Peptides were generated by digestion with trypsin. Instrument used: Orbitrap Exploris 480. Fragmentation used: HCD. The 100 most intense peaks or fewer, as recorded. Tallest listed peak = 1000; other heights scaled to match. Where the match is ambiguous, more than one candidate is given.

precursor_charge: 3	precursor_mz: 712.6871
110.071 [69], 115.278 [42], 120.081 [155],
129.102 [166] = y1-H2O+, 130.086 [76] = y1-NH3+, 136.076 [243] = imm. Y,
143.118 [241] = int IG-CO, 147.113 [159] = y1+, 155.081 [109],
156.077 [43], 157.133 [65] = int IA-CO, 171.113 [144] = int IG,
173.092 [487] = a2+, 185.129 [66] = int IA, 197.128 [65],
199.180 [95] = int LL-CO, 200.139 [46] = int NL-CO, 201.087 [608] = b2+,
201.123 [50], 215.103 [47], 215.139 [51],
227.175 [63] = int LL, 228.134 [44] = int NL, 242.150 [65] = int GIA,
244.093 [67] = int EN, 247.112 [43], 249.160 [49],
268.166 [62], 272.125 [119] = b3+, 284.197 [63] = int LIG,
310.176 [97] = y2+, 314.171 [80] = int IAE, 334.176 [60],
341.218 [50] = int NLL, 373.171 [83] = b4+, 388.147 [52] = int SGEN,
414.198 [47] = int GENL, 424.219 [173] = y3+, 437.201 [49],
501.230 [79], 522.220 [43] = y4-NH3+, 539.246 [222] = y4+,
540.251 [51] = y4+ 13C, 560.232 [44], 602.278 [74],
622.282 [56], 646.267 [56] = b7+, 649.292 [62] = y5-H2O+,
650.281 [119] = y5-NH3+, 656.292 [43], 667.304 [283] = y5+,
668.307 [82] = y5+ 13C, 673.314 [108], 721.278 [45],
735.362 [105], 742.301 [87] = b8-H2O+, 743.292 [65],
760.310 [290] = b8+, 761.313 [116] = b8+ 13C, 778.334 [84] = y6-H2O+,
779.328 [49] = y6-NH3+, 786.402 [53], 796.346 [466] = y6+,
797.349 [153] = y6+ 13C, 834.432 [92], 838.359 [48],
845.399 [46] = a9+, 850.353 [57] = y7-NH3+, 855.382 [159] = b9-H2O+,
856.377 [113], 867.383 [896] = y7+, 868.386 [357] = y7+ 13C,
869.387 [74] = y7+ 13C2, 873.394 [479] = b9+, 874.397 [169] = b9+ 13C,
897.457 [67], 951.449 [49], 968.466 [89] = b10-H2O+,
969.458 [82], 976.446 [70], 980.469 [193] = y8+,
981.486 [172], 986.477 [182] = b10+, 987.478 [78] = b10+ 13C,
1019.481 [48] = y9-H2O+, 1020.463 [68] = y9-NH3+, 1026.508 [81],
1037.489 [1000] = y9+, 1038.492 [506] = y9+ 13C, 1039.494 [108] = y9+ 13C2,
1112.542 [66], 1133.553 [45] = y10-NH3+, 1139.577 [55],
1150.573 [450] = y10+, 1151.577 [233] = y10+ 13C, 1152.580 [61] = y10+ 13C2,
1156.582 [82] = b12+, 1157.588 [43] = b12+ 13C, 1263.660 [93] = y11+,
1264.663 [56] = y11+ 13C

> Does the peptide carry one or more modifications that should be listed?
Modifications to report: none.

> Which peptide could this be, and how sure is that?
1) AEATSGENLLIGIAEQDNYK, 99%

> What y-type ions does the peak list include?
y1, y2, y3, y4, y5, y6, y7, y8, y9, y10 and y11.